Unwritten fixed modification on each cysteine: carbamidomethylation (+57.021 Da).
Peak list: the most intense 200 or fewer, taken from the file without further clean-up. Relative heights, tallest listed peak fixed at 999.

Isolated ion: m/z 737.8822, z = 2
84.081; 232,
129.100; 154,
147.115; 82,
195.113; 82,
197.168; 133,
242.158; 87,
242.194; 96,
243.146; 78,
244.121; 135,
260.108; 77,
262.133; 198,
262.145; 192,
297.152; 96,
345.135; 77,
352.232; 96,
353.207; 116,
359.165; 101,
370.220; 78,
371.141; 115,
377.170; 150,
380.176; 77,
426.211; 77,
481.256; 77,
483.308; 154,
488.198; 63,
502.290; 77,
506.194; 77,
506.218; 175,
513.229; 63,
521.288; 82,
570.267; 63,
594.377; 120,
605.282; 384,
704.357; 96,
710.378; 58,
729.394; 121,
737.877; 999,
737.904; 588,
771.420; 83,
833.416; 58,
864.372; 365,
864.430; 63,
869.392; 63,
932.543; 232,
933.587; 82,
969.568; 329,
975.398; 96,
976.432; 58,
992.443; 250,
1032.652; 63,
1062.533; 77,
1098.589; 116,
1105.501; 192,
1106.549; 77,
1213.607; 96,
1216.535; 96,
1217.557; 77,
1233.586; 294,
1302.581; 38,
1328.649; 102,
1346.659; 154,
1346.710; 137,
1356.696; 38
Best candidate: KLQIQCVVEDDK (99%)
Monoisotopic mass: 1473.7497 Da
Matched intensity: 43%
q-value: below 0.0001
Neutral mass: 1473.750 Da
Order not shown by the fragments: none
Labelled peaks: 147.115 (y1); 262.145 (y2); 377.170 (y3); 506.218 (y4); 605.282 (y5); 704.357 (y6); 864.372 (y7); 992.443 (y8); 1105.501 (y9); 1233.586 (y10); 1346.659 (y11); 771.420 (b6); 969.568 (b8); 1098.589 (b9); 1213.607 (b10); 1328.649 (b11); 359.165 (y3-H2O); 488.198 (y4-H2O); 975.398 (y8-NH3); 1216.535 (y10-NH3); 352.232 (b3-H2O); 260.108 (int CV); 84.081 (Imm-K-NH3)

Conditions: The sample material stems from Homo sapiens. Conditions of this sample: material: induced pluripotent stem cells; strain: 32R1-P32. Peptides were generated by digestion with trypsin. Acquisition was done on TripleTOF 5600.